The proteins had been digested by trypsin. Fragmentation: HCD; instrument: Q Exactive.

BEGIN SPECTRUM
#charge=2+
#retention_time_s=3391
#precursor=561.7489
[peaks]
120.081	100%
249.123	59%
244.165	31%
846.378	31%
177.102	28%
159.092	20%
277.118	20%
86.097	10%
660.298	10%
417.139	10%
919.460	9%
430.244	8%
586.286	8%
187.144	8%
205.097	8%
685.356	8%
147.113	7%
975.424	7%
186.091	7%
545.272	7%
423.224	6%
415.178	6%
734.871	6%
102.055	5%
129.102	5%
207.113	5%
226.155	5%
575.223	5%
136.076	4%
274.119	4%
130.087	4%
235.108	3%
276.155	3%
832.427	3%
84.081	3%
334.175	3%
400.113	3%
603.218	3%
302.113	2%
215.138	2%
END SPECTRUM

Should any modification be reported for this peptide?
Negative.

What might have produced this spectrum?
1. FEWDDWPK - confident

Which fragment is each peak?
84.081 is K-17 immonium, 102.055 is E immonium, 120.081 is F immonium, 129.102 is y1-18, 130.087 is y1-17, 147.113 is y1, 159.092 is W immonium, 226.155 is y2-18, 244.165 is y2, 249.123 is a2, 274.119 is int WD-28, 277.118 is b2, 302.113 is int WD, 415.178 is y6-17^2, 417.139 is int WDD, 430.244 is y3, 545.272 is y4, 603.218 is int WDDW, 660.298 is y5, 846.378 is y6, 975.424 is y7

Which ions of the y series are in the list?
y1, y2, y3, y4, y5, y6 and y7.

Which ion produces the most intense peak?
m/z 120.081 = F immonium; the immonium ion of phenylalanine.

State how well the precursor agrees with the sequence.
The deviation from the calculated m/z of 561.7482 is +1.3 ppm.

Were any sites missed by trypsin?
No site was missed.